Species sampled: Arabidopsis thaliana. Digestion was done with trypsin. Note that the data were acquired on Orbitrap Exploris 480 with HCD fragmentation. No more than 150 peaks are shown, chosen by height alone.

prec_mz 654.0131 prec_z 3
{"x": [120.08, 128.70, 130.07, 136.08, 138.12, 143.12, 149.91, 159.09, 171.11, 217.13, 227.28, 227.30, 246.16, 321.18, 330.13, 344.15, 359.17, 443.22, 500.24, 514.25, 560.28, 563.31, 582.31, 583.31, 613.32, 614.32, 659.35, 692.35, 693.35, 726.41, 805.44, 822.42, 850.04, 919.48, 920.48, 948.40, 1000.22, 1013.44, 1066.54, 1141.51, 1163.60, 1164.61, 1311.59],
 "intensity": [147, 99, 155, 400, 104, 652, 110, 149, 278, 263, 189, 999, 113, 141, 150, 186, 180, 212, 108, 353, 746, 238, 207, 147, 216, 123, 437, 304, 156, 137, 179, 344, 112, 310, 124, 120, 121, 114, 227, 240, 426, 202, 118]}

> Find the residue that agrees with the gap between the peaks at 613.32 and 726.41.
They sit 113.09 apart, and that matches leucine or isoleucine (L/I) (residue mass 113.08).

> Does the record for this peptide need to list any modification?
No, none.

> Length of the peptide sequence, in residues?
18 residues.

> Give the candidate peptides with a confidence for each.
AVIDDVLAPFNLEEISSK
Conf.: 99%

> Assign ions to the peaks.
imm(F) = 120.08, a2 = 143.12, b2 = 171.11, y3 = 321.18, DDV internal = 330.13, IDD internal = 344.15, PFN internal = 359.17, VIDD internal = 443.22, b5 = 514.25, y5 = 563.31, y10++ = 582.31, b6 = 613.32, y6 = 692.35, y6 iso1 = 693.35, b7 = 726.41, y7 = 805.44, y8 = 919.48, y8 iso1 = 920.48, y9 = 1066.54, y10 = 1163.60, y10 iso1 = 1164.61

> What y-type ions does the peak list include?
y3, y5, y6, y7, y8, y9 and y10.

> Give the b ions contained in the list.
b2, b5, b6 and b7.